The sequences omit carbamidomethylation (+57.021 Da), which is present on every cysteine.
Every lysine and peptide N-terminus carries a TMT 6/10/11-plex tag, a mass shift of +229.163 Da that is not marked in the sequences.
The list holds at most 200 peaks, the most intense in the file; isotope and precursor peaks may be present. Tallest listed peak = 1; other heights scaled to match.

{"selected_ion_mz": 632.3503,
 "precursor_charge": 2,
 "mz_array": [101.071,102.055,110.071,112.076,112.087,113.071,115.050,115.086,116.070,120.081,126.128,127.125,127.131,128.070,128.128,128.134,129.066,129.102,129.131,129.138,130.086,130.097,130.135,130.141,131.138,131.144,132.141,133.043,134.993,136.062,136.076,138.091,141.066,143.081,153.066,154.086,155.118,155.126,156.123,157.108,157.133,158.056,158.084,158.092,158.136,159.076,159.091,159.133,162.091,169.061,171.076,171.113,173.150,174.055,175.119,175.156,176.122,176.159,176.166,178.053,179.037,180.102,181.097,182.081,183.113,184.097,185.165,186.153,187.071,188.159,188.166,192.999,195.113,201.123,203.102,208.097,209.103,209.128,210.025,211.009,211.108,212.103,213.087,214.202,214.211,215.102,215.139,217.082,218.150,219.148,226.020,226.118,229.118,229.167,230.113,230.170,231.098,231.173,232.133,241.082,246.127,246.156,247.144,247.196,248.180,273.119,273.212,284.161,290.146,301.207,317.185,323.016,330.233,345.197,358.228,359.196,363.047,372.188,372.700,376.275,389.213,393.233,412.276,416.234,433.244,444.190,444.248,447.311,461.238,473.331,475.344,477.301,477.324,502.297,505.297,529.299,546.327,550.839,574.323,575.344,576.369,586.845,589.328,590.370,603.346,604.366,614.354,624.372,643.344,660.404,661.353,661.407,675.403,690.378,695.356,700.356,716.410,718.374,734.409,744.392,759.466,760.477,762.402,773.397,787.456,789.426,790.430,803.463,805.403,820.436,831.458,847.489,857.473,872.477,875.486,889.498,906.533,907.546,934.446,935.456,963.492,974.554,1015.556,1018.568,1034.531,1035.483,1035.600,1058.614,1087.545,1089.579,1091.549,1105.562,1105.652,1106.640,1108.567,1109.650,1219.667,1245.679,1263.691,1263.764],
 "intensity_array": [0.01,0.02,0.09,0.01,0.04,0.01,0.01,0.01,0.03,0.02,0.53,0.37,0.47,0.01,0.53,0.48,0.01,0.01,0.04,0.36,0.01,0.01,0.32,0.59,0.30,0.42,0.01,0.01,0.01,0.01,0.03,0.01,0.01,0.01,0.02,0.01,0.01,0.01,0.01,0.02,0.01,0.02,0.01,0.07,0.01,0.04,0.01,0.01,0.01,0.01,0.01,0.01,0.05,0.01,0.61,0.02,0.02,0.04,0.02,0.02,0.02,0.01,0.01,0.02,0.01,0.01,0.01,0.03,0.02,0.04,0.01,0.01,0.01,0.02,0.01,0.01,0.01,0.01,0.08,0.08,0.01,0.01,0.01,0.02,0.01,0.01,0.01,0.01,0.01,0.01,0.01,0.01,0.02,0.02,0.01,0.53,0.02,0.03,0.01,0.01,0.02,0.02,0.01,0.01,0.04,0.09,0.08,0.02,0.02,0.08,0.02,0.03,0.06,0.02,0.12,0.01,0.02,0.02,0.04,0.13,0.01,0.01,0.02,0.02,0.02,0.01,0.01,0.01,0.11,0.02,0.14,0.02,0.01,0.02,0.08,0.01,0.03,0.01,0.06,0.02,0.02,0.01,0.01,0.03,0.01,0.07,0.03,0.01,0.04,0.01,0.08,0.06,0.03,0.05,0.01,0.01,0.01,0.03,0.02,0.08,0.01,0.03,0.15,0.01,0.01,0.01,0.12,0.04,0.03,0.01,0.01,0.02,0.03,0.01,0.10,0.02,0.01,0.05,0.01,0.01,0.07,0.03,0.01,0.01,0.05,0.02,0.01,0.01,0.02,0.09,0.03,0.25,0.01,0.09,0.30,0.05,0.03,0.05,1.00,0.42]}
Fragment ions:
- immonium R-NH3, 112.087
- reporter, 126.128
- reporter, 127.125
- reporter, 127.131
- reporter, 128.128
- reporter, 128.134
- reporter, 129.131
- reporter, 129.138
- reporter, 130.135
- reporter, 130.141
- reporter, 131.138
- reporter, 131.144
- reporter M+1, 132.141
- immonium C(cam), 133.043
- y1-H2O, 157.108
- y1-NH3, 158.092
- y1, 175.119
- y1 M+1, 176.122
- intact tag, 230.170
- intact tag M+1, 231.173
- y2-NH3, 273.119
- a1, 273.212
- y2, 290.146
- b1, 301.207
- y3-NH3, 372.188
- y3, 389.213
- y7-H2O++, 393.233
- a2, 433.244
- b2, 461.238
- y4, 502.297
- a3, 546.327
- b3, 574.323
- y5, 603.346
- b4-H2O, 643.344
- b4, 661.353
- y6, 690.378
- a5, 734.409
- b5-H2O, 744.392
- b5, 762.402
- y7, 803.463
- a6, 847.489
- b6-H2O, 857.473
- b6, 875.486
- y8, 963.492
- b7, 974.554
- b8, 1089.579
- p, 1263.691
Candidate sequences:
#1 ACISTLVDR, almost certain, 99%
Molecular formula: C50[13C]4H95N14[15N]O17S; Monoisotopic mass: 1262.6856 Da; Mass error: +0.4 ppm; Cleavages seen: 8 of 8; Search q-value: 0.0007; Taxon: Homo sapiens; Order not shown by the fragments: none

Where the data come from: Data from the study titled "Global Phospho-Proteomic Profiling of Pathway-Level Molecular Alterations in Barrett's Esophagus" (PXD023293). The origin of the sample is Homo sapiens. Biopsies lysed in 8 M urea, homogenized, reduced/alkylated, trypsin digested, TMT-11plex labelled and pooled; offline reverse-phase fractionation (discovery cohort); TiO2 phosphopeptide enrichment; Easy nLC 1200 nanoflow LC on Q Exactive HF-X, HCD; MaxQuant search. Experimental condition: material: esophageal biopsy; multiplexed: Barrett's esophagus, paired adjacent normal and non-Barrett's control biopsies. Enzymatic digestion was performed using trypsin. Acquisition was done on Q Exactive HF-X. The peak lists were processed by MaxQuant, which moves fragments of known charge to their 1+ m/z.